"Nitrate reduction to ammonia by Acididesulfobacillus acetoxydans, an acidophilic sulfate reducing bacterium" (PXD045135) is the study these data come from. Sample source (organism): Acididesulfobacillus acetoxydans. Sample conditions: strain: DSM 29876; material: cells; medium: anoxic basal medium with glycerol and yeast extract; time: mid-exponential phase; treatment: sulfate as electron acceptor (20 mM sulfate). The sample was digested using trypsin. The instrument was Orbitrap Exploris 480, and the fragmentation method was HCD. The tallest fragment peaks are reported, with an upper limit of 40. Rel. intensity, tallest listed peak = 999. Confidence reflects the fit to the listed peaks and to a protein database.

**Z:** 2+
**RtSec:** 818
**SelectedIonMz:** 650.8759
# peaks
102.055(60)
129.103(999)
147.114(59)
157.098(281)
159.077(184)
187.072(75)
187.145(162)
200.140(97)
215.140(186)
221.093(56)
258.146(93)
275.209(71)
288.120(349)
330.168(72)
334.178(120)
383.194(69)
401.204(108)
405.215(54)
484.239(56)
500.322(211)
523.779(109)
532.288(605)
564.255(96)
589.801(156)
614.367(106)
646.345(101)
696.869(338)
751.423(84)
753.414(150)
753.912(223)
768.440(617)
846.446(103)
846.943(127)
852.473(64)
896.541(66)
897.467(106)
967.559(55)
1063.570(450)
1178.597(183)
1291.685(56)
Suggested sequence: YGLAKPTPANLR [fairly confident]
Elemental formula: C59H97N17O16 | Precursor error: +5.6 ppm | Source protein: Adenylyl-sulfate reductase (DEACI_0465, A0A8S0XAH9) | Location: 289-300 | Species: Acididesulfobacillus acetoxydans | Residues the ladder does not order: Y1-G2, P6-R12
Explained peaks: 221.093 = b2; 334.178 = b3; 405.215 = b4; 768.440 = y7; 896.541 = y8
Probable second peptide in the scan: GVTGEITIDPNTHNPQKK, charge 3, m/z 650.34; its peaks: 147.114 = y1; 157.098 = b2; 258.146 = b3; 275.209 = y2; 500.322 = y4; 614.367 = y5; 751.423 = y6; 852.473 = y7; 1063.570 = y9; 1178.597 = y10; 1291.685 = y11